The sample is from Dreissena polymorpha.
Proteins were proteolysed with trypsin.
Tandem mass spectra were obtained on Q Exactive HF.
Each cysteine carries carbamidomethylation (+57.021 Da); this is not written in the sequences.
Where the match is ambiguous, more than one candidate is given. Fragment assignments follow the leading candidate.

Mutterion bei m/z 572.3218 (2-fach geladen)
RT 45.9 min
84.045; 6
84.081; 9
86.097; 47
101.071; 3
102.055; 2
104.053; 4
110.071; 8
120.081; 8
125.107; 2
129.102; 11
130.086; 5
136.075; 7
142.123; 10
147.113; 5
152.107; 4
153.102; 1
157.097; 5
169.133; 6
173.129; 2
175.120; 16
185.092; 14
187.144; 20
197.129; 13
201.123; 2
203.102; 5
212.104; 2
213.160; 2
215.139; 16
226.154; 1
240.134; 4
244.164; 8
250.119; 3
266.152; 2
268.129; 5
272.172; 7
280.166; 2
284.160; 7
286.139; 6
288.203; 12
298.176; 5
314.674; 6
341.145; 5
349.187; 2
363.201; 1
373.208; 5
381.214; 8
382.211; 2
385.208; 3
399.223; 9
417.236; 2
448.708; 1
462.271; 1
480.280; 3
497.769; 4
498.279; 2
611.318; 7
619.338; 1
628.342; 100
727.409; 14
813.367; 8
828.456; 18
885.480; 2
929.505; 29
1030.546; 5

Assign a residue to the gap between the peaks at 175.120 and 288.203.
The spacing of 113.083 matches leucine or isoleucine (L/I), whose residue mass is 113.084.

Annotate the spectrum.
y5 = 628.34; Imm-L/I = 86.10; y8 = 929.51; a2 = 187.14; y7 = 828.46; y1 = 175.12; b2 = 215.14; TT-H2O internal = 185.09; b2-H2O = 197.13; y2 = 288.20; b4-H2O = 399.22; y5-NH3 = 611.32; y5(2+) = 314.67; Imm-E-H2O = 84.05; y9 = 1030.55; PNE internal = 341.15; TT internal = 203.10; b3-H2O = 298.18; TV-CO internal = 173.13; PN internal = 212.10; TV internal = 201.12; Imm-E = 102.06; b4 = 417.24

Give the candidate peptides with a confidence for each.
LTTTVPNELR
Match confidence: very strong, 99%

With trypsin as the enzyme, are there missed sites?
The peptide contains none.